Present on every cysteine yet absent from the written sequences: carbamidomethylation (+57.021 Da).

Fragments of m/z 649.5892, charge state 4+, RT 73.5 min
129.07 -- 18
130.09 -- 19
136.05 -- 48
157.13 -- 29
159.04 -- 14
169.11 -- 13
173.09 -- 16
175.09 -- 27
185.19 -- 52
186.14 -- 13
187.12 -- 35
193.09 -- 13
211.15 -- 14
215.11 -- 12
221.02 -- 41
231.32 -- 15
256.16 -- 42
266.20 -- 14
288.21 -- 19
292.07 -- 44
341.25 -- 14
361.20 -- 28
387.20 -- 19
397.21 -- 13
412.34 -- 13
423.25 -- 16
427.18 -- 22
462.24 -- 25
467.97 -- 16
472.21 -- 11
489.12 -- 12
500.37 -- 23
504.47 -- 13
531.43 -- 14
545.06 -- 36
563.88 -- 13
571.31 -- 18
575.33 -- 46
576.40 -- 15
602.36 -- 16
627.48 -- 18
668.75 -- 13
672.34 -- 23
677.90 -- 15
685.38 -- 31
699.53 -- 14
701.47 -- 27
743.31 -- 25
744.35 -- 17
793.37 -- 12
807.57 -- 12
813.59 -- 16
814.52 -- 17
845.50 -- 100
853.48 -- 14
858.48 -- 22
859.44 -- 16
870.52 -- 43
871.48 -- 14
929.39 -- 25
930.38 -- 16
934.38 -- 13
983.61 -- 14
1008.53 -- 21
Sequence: RAPHLPFDATM[Oxidation]TEELGQNALVIR
Confidence: 99%
Modifications: oxidation on M11
Chemical formula: C113H183N33O35S
Error: +0.1 ppm
Share of listed intensity explained: 32%
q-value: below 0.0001
Taxon: Mycolicibacterium smegmatis
Measured neutral mass: 2594.328 Da
Peak identities:
129.07 -- 18 <a1>
130.09 -- 19 <?>
136.05 -- 48 <?>
157.13 -- 29 <y1-H2O>
159.04 -- 14 <?>
169.11 -- 13 <?>
173.09 -- 16 <?>
175.09 -- 27 <y1>
185.19 -- 52 <?>
186.14 -- 13 <?>
187.12 -- 35 <?>
193.09 -- 13 <?>
211.15 -- 14 <?>
215.11 -- 12 <?>
221.02 -- 41 <?>
231.32 -- 15 <?>
256.16 -- 42 <?>
266.20 -- 14 <?>
288.21 -- 19 <y2>
292.07 -- 44 <?>
341.25 -- 14 <?>
361.20 -- 28 <?>
387.20 -- 19 <y3>
397.21 -- 13 <?>
412.34 -- 13 <?>
423.25 -- 16 <?>
427.18 -- 22 <?>
462.24 -- 25 <b4>
467.97 -- 16 <b8++>
472.21 -- 11 <?>
489.12 -- 12 <?>
500.37 -- 23 <y4>
504.47 -- 13 <?>
531.43 -- 14 <?>
545.06 -- 36 <?>
563.88 -- 13 <?>
571.31 -- 18 <y5>
575.33 -- 46 <b5>
576.40 -- 15 <b5 isotope>
602.36 -- 16 <?>
627.48 -- 18 <b11++>
668.75 -- 13 <?>
672.34 -- 23 <b6>
677.90 -- 15 <b12++>
685.38 -- 31 <y6>
699.53 -- 14 <?>
701.47 -- 27 <?>
743.31 -- 25 <?>
744.35 -- 17 <?>
793.37 -- 12 <?>
807.57 -- 12 <?>
813.59 -- 16 <y7>
814.52 -- 17 <?>
845.50 -- 100 <?>
853.48 -- 14 <y8-NH3>
858.48 -- 22 <?>
859.44 -- 16 <?>
870.52 -- 43 <y8>
871.48 -- 14 <y8 isotope>
929.39 -- 25 <?>
930.38 -- 16 <?>
934.38 -- 13 <b8>
983.61 -- 14 <y9>
1008.53 -- 21 <?>

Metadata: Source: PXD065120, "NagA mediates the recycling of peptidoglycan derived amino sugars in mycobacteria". The biological source of the sample is Mycolicibacterium smegmatis. Experimental condition: material: whole cells; medium: Middlebrook 7H9; time: mid-exponential phase (OD600 0.8); genotype: nagA deletion mutant. Digestion of the proteins employed trypsin. The peptides were measured on Orbitrap Fusion. Fragment tolerance: 0.5 m/z.